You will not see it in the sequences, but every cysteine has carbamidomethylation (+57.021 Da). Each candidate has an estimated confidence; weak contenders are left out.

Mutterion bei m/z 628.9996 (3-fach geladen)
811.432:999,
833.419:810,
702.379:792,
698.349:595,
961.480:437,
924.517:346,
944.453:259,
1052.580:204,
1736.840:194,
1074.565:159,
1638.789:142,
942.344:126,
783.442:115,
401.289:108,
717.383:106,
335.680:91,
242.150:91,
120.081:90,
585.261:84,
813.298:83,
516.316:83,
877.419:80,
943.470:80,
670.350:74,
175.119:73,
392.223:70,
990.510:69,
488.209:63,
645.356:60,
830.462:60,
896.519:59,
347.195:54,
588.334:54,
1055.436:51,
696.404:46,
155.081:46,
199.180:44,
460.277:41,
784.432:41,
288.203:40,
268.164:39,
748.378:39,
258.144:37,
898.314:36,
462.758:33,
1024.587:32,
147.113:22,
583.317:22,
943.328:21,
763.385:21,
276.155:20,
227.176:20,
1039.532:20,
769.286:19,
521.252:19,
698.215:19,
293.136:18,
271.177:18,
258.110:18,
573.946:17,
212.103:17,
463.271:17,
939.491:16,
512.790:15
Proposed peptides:
- DTRDPILLQMGEDILR (99%)
Modified residues: none
Mass error: -0.3 ppm
Share of listed intensity explained: 75%
Cleavages seen: 12 of 15
Measured neutral mass: 1883.977 Da
Residues the ladder does not order: D1-D4
Annotated peaks:
* 175.119 = y1
* 288.203 = y2
* 401.289 = y3
* 516.316 = y4
* 645.356 = y5
* 702.379 = y6
* 833.419 = y7
* 961.480 = y8
* 1074.565 = y9
* 488.209 = b4
* 585.261 = b5
* 293.136 = b5^2
* 698.349 = b6
* 811.432 = b7
* 924.517 = b8
* 462.758 = b8^2
* 1052.580 = b9
* 271.177 = y2-17
* 943.470 = y8-18
* 944.453 = y8-17
* 670.350 = a6
* 783.442 = a7
* 896.519 = a8
* 1024.587 = a9
* 199.180 = internal-IL-28
* 227.176 = internal-IL
* 242.150 = internal-LQ

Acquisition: The study covers Spodoptera frugiperda and Trichoplusia ni. Conditions of this sample: strain: High Five; material: cells; extract: tryptic peptides, high pH reversed-phase prefractionated; method: MaxQuant Andromeda peak list, HCD FTMS. Peptides were produced with trypsin as the protease. Fragment m/z values are singly charged equivalents where a charge could be assigned, and as recorded otherwise.